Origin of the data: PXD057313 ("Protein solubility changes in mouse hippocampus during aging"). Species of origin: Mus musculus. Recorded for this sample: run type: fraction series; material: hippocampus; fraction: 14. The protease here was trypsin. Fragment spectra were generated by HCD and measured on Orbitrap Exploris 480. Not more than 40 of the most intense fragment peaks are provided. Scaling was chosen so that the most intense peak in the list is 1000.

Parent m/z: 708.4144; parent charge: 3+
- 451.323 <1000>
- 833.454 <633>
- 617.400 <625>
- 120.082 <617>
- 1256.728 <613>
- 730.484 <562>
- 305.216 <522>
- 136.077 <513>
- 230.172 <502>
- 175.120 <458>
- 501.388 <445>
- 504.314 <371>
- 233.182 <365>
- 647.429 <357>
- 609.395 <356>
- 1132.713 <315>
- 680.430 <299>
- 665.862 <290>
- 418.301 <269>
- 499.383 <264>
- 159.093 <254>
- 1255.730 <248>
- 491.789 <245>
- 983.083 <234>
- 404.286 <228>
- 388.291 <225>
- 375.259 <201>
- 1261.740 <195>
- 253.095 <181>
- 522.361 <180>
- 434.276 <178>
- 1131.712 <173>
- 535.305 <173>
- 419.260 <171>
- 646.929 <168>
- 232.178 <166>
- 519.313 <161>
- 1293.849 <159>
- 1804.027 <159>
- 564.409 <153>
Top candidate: [+304.2071]-AQIIHDSFNLASAK[+304.2071] (0.99)
Chemical formula: C83[13C]14H157N21[15N]4O27
Backbone bonds with an ion: 11 of 13
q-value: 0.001
Measured neutral mass: 2122.221 Da
Assignments: 120.082 = immonium F, 305.216 = tag ion, 434.276 = b5^2, 451.323 = y1, 491.789 = b6^2, 504.314 = b2, 522.361 = y2, 535.305 = b7^2, 609.395 = y3, 617.400 = b3, 665.862 = b9^2, 680.430 = y4, 730.484 = b4